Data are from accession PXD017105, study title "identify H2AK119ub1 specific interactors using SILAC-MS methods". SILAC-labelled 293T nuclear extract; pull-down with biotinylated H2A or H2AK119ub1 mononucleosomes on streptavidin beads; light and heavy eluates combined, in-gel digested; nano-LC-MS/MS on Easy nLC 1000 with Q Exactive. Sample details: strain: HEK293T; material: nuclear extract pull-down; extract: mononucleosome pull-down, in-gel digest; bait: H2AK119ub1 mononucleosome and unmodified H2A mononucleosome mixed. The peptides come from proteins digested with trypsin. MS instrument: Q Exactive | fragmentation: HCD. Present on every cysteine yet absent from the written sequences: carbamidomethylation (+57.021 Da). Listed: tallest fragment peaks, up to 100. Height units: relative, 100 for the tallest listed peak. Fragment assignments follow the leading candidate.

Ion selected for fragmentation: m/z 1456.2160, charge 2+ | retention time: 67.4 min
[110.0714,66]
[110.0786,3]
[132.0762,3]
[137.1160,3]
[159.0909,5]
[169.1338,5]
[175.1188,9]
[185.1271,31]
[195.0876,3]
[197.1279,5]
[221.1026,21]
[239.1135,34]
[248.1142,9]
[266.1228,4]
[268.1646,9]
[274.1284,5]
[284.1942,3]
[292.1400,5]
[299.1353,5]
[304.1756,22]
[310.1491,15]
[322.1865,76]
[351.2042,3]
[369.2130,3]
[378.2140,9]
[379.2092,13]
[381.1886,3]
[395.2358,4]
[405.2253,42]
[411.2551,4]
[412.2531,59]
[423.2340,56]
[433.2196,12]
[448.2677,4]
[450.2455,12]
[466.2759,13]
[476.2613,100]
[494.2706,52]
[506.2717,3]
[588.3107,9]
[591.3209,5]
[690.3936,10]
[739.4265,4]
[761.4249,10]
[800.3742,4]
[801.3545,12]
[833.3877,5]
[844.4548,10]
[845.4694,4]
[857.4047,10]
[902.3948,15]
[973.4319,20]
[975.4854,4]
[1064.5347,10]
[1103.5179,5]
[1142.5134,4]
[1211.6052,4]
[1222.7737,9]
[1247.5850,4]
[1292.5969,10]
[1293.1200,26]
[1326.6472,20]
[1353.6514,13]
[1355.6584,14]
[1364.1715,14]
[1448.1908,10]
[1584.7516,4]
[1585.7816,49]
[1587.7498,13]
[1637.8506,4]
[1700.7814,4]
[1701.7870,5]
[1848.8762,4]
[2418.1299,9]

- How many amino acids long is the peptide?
  29 amino acid residues.

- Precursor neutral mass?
  That works out to 2910.417 Da: (m/z − 1.00728) × 2.

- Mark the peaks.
  110.0714 imm. H, 169.1338 int PV-CO, 185.1271 b2+, 197.1279 int PV, 221.1026 int HT-H2O, 239.1135 int HT, 268.1646 int APV, 284.1942 y2+, 292.1400 int HTA-H2O, 304.1756 b3-H2O+, 310.1491 int HTA, 322.1865 b3+, 369.2130 int TAPV, 395.2358 a4+, 405.2253 b4-H2O+, 412.2531 y4+, 423.2340 b4+, 466.2759 a5+, 476.2613 b5-H2O+, 494.2706 b5+, 591.3209 b6+, 690.3936 b7+, 761.4249 b8+, 801.3545 y8+, 844.4548 b9-H2O+, 902.3948 y9+, 973.4319 y10+, 1064.5347 b11+, 1211.6052 b12+, 1326.6472 b13+, 1355.6584 y27-NH3++, 1364.1715 b28++, 1585.7816 y16+, 1700.7814 y17+, 1701.7870 y17+ M+1, 2418.1299 y24+

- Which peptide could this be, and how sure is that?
  1. AIHTAPVATMAFDPTSTLLATGGCDGAVR[Label:13C(6)15N(4)] (99%)

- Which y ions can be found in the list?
  y2, y4, y8, y9, y10, y16, y17 and y24.

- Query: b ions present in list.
  b2, b3, b4, b5, b6, b7, b8, b11, b12, b13 and b28.

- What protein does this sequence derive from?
  Transducin beta-like protein 3 (TBL3, Q12788), residues 106 to 134.

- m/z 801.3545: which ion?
  The m/z 801.3545 peak is y8+, meaning the last 8 residues (GGCDGAVR), charge 1+.